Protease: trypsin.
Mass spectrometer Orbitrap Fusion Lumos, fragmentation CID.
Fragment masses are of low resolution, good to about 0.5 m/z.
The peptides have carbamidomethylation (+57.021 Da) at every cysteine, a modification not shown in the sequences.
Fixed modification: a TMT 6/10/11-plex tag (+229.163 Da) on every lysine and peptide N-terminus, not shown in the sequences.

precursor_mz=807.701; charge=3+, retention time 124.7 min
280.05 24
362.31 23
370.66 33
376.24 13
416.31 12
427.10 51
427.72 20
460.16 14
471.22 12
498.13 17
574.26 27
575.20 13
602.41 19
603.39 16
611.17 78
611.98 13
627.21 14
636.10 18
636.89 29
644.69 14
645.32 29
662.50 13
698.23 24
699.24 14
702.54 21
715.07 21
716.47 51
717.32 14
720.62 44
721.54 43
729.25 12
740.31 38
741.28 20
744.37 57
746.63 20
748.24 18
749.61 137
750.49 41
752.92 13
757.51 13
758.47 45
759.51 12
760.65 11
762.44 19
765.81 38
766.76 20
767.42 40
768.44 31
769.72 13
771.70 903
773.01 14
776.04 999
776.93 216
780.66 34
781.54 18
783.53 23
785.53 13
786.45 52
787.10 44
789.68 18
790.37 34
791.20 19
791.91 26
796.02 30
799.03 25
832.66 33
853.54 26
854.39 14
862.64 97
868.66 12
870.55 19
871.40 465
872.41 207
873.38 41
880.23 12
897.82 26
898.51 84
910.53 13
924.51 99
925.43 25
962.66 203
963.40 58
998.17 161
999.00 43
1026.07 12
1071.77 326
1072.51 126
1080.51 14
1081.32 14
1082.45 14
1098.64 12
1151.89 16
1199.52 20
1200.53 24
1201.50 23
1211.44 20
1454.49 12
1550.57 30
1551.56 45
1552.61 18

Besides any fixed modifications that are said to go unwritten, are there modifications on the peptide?
Yes, specifically oxidation on M17.

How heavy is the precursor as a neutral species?
In daltons, 2420.081, from (m/z − 1.00728) × 3.

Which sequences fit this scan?
1. DDNPSLPPFERPEAEAM[+15.9949]CT (confidence 99%)

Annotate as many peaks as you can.
y2 (280.05); y3 (427.10); b3 (574.26); b3 13C (575.20); y6 (698.23); y6 13C (699.24); b11++ (749.61); b5 (758.47); b5 13C (759.51); y13++ (776.04); y14++ (832.66); b13++ (862.64); b6 (871.40); b6 13C (872.41); y8 or y16++ (924.51); b15++ (962.66); b16++ (998.17); b17++ (1071.77); y13 (1550.57)

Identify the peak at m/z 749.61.
At m/z 749.61: b11++, corresponding to the first 11 residues (DDNPSLPPFER), charge 2+.

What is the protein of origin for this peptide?
Albumin (Alb, P07724), residues 131 to 149.